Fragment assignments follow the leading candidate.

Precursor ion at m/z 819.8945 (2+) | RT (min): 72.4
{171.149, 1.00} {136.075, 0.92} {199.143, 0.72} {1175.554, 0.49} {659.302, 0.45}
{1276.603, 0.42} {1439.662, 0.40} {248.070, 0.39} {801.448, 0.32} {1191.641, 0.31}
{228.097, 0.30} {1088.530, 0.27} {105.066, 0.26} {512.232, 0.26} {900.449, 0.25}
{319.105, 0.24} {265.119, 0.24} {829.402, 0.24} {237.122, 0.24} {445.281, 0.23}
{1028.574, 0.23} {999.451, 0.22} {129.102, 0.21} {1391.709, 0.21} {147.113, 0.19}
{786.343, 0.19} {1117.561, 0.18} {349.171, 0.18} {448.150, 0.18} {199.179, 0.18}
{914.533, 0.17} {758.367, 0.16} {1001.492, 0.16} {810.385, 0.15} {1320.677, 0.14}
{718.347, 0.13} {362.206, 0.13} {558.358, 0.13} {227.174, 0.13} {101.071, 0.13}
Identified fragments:
ion	m/z
immonium Q	101.07
y1-H2O	129.10
immonium Y	136.08
y1	147.11
b2	248.07
b3	319.11
y4	445.28
b4	448.15
y5	558.36
y7	801.45
y8	914.53
y9	1028.57
y10	1191.64
y11	1320.68
y12	1391.71
Ranking:
1) SC[Carbamidomethyl]AEYNINELGLQK	99%
Monoisotopic mass: 1637.7719 Da; Bond coverage: 9 of 13; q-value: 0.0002; Observed mass: 1637.774 Da
Likely also present: VVYTSSTAAVFYSDK, charge 2, m/z 819.41; its peaks: b2 199.14, y3 349.17, b3 362.21, y4 512.23, y5 659.30, y6 758.37, y7 829.40, y8 900.45, y9 1001.49, y10 1088.53, y11 1175.55, y12 1276.60, y13 1439.66

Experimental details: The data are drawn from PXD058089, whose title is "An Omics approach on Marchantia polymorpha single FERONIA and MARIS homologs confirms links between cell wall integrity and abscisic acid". Sample origin: Marchantia polymorpha. Recorded for this sample: run type: fraction series; material: thallus with rhizoids; pooled conditions: Tak-1, Tak-2, Mpfer-1, Mpmri-1; extract: strong cation exchange fractionation; fraction: SCX fraction 5. Protein cleavage by trypsin. MS instrument: Q Exactive Plus | fragmentation: HCD.